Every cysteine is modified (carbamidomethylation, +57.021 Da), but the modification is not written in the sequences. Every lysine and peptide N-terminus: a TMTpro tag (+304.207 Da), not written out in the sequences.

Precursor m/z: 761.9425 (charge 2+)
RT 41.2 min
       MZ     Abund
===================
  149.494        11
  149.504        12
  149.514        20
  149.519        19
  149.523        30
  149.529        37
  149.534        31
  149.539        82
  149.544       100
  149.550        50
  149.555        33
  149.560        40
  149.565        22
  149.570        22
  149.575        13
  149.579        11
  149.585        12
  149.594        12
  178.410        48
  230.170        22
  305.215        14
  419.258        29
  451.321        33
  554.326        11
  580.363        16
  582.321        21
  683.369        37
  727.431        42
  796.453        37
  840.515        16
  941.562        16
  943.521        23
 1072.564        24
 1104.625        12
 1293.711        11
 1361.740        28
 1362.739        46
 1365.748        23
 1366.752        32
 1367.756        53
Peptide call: NYTIFEK [very high, 99%]
Modifications: only the fixed ones; Molecular formula: C59[13C]14H113N11[15N]4O19; Calculated monoisotopic mass: 1521.8688 Da; Precursor error: +1.1 ppm; Matched intensity: 29%; Backbone bonds with an ion: 6 of 6; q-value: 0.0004; Protein: Crooked neck-like protein 1 (CRNKL1, Q9BZJ0); Protein's organism: Homo sapiens; Observed mass: 1521.870 Da; Residues the ladder does not order: none
Peaks accounted for: 305.22 = cleaved tag | 419.26 = b1 | 451.32 = y1 | 554.33 = a2 | 580.36 = y2 | 582.32 = b2 | 683.37 = b3 | 727.43 = y3 | 796.45 = b4 | 840.52 = y4 | 941.56 = y5 | 943.52 = b5 | 1072.56 = b6 | 1104.63 = y6

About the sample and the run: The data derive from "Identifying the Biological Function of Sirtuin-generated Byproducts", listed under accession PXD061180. Species sampled: Homo sapiens. Conditions of this sample: strain: HCT116; material: cell lysate; extract: soluble fraction after 48-58 °C heat gradient; multiplexed treatments: water control, O-acetyl-ADP-ribose, ADP-ribose, nicotinamide, NAD, AMP (1 mM each). Digestion enzyme: trypsin. MS instrument: Orbitrap Fusion Lumos | fragmentation: HCD.